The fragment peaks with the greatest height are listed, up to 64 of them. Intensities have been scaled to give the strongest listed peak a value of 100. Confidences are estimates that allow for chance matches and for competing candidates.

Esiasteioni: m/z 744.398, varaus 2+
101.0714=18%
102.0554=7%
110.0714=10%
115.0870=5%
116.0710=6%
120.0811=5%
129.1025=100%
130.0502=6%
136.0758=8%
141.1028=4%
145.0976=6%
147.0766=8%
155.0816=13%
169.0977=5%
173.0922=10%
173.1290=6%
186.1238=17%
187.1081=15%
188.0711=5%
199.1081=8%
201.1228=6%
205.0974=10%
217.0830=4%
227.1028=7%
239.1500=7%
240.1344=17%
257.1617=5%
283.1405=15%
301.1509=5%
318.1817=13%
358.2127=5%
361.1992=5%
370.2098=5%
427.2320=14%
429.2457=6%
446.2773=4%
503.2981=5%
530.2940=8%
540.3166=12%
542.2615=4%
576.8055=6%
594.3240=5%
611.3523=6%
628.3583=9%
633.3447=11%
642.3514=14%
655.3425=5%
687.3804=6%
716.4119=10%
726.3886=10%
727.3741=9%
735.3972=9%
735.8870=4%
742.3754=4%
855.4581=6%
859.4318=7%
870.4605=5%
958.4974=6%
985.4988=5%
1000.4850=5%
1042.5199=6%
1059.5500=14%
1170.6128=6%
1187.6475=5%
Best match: ATQKTVDGPSGKLW
Assignment confidence: very strong
Modified residues: none | Formula: C66H106N18O21 | Monoisotopic mass: 1486.7780 Da | Share of listed intensity explained: 38% | Bonds covered: 10 of 13 | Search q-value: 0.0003 | Observed mass: 1486.781 Da
Fragment matches:
101.0714=18% <imm Q>
102.0554=7% <unassigned>
110.0714=10% <unassigned>
115.0870=5% <unassigned>
116.0710=6% <unassigned>
120.0811=5% <unassigned>
129.1025=100% <unassigned>
130.0502=6% <unassigned>
136.0758=8% <unassigned>
141.1028=4% <unassigned>
145.0976=6% <a2>
147.0766=8% <unassigned>
155.0816=13% <b2-H2O>
169.0977=5% <unassigned>
173.0922=10% <b2>
173.1290=6% <unassigned>
186.1238=17% <unassigned>
187.1081=15% <unassigned>
188.0711=5% <unassigned>
199.1081=8% <unassigned>
201.1228=6% <unassigned>
205.0974=10% <y1>
217.0830=4% <unassigned>
227.1028=7% <unassigned>
239.1500=7% <unassigned>
240.1344=17% <unassigned>
257.1617=5% <unassigned>
283.1405=15% <b3-H2O>
301.1509=5% <b3>
318.1817=13% <y2>
358.2127=5% <unassigned>
361.1992=5% <unassigned>
370.2098=5% <internal-PSGK>
427.2320=14% <unassigned>
429.2457=6% <b4>
446.2773=4% <y3>
503.2981=5% <y4>
530.2940=8% <b5>
540.3166=12% <unassigned>
542.2615=4% <unassigned>
576.8055=6% <b12-H2O++>
594.3240=5% <y11++>
611.3523=6% <b6-H2O>
628.3583=9% <unassigned>
633.3447=11% <b13-H2O++>
642.3514=14% <b13++>
655.3425=5% <unassigned>
687.3804=6% <y6>
716.4119=10% <unassigned>
726.3886=10% <unassigned>
727.3741=9% <unassigned>
735.3972=9% <precursor-H2O++>
735.8870=4% <precursor-NH3++>
742.3754=4% <unassigned>
855.4581=6% <unassigned>
859.4318=7% <y8>
870.4605=5% <unassigned>
958.4974=6% <y9>
985.4988=5% <b10>
1000.4850=5% <unassigned>
1042.5199=6% <b11>
1059.5500=14% <y10>
1170.6128=6% <b12>
1187.6475=5% <y11>

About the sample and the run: Sample from Siniperca chuatsi. Conditions of this sample: material: fermented fish (Chouguiyu); treatment: spontaneous fermentation; time: 8 days fermentation; extract: peptide extract (0.01 M HCl, ethanol deproteinised). Digestion enzyme: none used. How were the spectra acquired? On Q Exactive HF, using HCD.